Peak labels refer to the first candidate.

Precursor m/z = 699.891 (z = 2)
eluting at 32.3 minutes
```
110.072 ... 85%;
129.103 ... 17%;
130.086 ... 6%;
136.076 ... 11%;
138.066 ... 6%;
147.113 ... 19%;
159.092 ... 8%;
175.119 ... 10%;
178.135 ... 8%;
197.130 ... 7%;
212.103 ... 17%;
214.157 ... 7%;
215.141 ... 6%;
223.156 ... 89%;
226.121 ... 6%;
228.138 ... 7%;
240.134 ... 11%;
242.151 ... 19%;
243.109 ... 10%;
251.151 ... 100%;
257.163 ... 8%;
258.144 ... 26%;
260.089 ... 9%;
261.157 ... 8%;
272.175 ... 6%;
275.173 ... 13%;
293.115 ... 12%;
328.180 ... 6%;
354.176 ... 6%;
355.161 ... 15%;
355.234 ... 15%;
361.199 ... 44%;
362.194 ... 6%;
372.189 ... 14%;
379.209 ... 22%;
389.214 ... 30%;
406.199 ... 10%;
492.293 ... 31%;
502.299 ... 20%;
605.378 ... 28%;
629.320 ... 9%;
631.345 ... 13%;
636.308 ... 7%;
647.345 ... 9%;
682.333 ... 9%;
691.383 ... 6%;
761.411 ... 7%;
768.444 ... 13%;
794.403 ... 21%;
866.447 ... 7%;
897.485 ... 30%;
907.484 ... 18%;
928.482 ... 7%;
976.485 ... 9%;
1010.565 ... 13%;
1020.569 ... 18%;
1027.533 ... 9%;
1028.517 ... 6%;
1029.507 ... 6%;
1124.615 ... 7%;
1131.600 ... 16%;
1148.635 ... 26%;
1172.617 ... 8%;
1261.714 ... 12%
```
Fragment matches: 147.113 (y1); 275.173 (y2); 389.214 (y3); 502.299 (y4); 631.345 (y5); 794.403 (y6); 907.484 (y7); 1020.569 (y8); 1148.635 (y9); 1261.714 (y10); 251.151 (b2); 379.209 (b3); 492.293 (b4); 605.378 (b5); 768.444 (b6); 897.485 (b7); 1010.565 (b8); 1124.615 (b9); 129.103 (y1-H2O); 130.086 (y1-NH3); 257.163 (y2-H2O); 258.144 (y2-NH3); 372.189 (y3-NH3); 1131.600 (y9-NH3); 361.199 (b3-H2O); 223.156 (a2); 691.383 (parent-NH3²⁺); 214.157 (int(LQ-CO)); 242.151 (int(LQ)); 243.109 (int(NQ)); 293.115 (int(YE)); 355.234 (int(LQI)); 406.199 (int(IYE)); 110.072 (Imm-H); 136.076 (Imm-Y)
Putative peptide: HLQIIYEINQK
Certainty: 0.99
Monoisotopic mass: 1397.7667 Da
Bonds covered: 10 of 10
Protein: Glycogen phosphorylase, liver form (PYGL, Q0VCM4)
Taxon: Bos taurus
Residues the ladder does not order: none

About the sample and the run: Taxonomy: Bos taurus. Experimental condition: strain: Holstein; material: rumen epithelium. Cleavage enzyme: trypsin. MS instrument: Q Exactive HF | fragmentation: HCD.